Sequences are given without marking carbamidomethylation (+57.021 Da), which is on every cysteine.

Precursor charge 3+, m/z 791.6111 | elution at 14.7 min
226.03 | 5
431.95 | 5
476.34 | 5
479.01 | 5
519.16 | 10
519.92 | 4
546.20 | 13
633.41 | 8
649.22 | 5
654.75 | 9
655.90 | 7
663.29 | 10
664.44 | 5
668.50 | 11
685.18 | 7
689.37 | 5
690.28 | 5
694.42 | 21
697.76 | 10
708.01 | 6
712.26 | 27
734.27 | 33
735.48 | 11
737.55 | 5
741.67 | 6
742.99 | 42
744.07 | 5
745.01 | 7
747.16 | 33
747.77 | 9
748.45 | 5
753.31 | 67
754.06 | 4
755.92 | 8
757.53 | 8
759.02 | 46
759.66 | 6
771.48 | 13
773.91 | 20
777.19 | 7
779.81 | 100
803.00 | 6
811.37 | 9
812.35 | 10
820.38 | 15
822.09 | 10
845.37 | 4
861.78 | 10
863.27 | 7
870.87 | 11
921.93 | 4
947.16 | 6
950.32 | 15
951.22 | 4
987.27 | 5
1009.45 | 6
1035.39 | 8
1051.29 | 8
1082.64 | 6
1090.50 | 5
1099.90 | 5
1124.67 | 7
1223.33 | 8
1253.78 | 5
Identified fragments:
y9^2: 519.16
y4: 546.20
y5: 633.41
b11-98^2: 663.29
b10^2: 668.50
b11^2: 712.26
y6: 734.27
b12-18^2 or b12-17^2: 747.16
b12^2: 755.92
prec-98^3: 759.02
b13-98^2: 771.48
b6 or b13-18^2: 811.37
b13^2: 820.38
b14-98^2: 822.09
y7-18: 845.37
b14-18^2: 861.78
y7: 863.27
b14^2: 870.87
y8: 950.32
y8 M+1: 951.22
y16^2: 987.27
b8-98: 1009.45
b17^2 or y17-18^2: 1035.39
Proposed peptides:
1. RENDT[Phospho]DS[Phospho]EDNSSETSNQER	75%
2. RENDT[Phospho]DSEDNS[Phospho]SETSNQER	15%
3. RENDTDS[Phospho]EDNS[Phospho]SETSNQER	10%
Observed mass: 2371.811 Da

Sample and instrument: Sample organism: Mus musculus. Recorded for this sample: run type: fraction series; material: testis; extract: phosphopeptides, SCX-IMAC enrichment; fraction: 8. Proteolysis was carried out with trypsin. Which instrument and fragmentation? LTQ Orbitrap and CID. Fragment m/z values are accurate only to about 0.5.